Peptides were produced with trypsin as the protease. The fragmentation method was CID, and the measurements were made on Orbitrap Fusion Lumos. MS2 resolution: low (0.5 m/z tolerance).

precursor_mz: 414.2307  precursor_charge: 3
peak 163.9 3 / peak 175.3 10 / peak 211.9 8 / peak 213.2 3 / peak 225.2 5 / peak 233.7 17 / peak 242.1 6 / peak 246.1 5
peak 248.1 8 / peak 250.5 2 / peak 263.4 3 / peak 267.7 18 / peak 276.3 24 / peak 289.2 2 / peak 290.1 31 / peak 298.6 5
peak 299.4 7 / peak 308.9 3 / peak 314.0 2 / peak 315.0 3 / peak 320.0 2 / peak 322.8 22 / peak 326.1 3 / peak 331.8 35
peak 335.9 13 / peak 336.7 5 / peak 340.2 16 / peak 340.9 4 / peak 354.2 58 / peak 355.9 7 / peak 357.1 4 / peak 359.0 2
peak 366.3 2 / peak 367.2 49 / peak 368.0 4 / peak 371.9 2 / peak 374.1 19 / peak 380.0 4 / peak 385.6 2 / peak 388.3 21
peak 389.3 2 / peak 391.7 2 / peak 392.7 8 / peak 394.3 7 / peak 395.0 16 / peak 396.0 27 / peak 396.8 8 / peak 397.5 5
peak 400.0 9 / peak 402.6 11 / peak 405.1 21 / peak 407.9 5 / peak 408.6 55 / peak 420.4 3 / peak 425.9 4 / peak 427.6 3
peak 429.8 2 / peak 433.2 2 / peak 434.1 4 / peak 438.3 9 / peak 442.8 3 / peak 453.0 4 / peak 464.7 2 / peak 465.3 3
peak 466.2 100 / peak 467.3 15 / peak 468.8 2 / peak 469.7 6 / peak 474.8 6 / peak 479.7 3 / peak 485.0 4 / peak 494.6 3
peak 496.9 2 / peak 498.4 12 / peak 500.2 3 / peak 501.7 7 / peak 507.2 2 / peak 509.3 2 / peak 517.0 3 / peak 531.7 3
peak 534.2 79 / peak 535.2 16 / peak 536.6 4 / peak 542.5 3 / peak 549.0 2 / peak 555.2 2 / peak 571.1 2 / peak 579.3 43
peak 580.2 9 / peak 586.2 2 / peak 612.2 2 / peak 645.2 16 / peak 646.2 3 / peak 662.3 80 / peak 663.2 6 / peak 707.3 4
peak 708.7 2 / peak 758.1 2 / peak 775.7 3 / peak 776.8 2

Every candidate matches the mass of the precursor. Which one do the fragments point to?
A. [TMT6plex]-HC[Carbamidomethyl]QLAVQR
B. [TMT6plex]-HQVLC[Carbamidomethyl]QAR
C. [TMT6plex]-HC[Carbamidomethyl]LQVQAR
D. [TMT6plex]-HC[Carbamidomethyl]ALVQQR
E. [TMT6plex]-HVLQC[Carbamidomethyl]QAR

Selected: E, [TMT6plex]-HVLQC[Carbamidomethyl]QAR. Matched b and y ions stand at 7 for A, 11 for B, 7 for C, 6 for D and 18 for E.

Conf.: confident, 99%
Labelled peaks:
  246.1 y2
  374.1 y3
  534.2 y4
  267.7 y4^2
  662.3 y5
  331.8 y5^2
  388.3 y6^2
  367.2 b1
  466.2 b2
  233.7 b2^2
  579.3 b3
  290.1 b3^2
  354.2 b4^2
  498.4 b6^2
  408.6 parent-H2O^3
  467.3 b2 M+1
  535.2 y4 M+1
  580.2 b3 M+1
  663.2 y5 M+1